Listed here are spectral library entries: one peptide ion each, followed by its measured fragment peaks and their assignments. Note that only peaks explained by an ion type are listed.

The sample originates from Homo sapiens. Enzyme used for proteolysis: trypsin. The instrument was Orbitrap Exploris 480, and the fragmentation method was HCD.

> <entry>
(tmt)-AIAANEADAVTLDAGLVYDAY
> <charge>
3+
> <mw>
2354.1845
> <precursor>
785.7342
Ion m/z, Rel. Int. [%], assignment
136.076, 75, imm. Y
182.081, 62, y1
230.171, 31, intact tag
242.150, 11, internal AGL
244.092, 35, internal DAG
253.119, 21, y2
301.207, 14, b1
330.164, 14, internal TLD
350.135, 10, y3-H2O
357.178, 19, internal ADAV
378.166, 12, internal VYD
414.290, 36, b2
430.156, 10, internal NEAD
485.328, 78, b3
556.366, 81, b4
670.408, 100, b5
799.452, 43, b6
870.481, 16, b7
985.512, 44, b8
986.521, 50, b8 isotope
1056.552, 37, b9
1057.555, 42, b9 isotope
1155.628, 15, b10
1156.632, 19, b10 isotope
ID confidence: 0.99

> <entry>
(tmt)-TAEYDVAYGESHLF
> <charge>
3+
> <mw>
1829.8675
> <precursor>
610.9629
Ion m/z, Rel. Int. [%], assignment
110.071, 35, imm. H
120.081, 22, imm. F
136.076, 76, imm. Y
166.086, 3, y1
197.104, 4, internal SH-CO
207.088, 3, internal SH-H2O
221.094, 2, internal YG
223.155, 4, internal HL-CO
225.098, 10, internal SH
230.170, 26, intact tag
251.150, 7, internal HL
279.098, 7, internal YD
331.217, 6, b1
338.181, 4, internal SHL
402.255, 10, b2
411.162, 9, internal GESH
416.225, 5, y3
503.303, 3, a3
531.298, 37, b3
666.369, 3, a4
689.325, 10, y6
694.361, 12, b4
809.387, 100, b5
852.388, 4, y7
880.463, 3, a6
908.457, 13, b6
979.492, 7, b7
ID confidence: 0.99

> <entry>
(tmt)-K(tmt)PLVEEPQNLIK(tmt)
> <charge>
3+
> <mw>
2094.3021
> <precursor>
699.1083
Ion m/z, Rel. Int. [%], assignment
211.144, 9, internal PL
226.119, 25, internal PQ
230.170, 96, intact tag
294.215, 13, b1^2
340.161, 20, internal PQN
376.275, 100, y1
399.287, 30, b3^2
448.820, 23, b4^2
449.321, 24, b4^2 isotope
453.249, 10, internal PQNL
489.359, 68, y2
513.341, 41, b5^2
559.434, 10, a1
577.861, 49, b6^2
587.428, 56, b1
602.448, 28, y3
626.394, 10, b7^2
690.421, 9, b8^2
716.489, 41, y4
797.571, 12, b3
827.523, 13, y5-NH3
844.545, 12, y5
896.645, 12, b4
941.598, 31, y6
1025.672, 16, b5
1026.680, 19, b5 isotope
1126.726, 8, a6
1127.722, 9, a6 isotope
1154.719, 20, b6
ID confidence: 0.99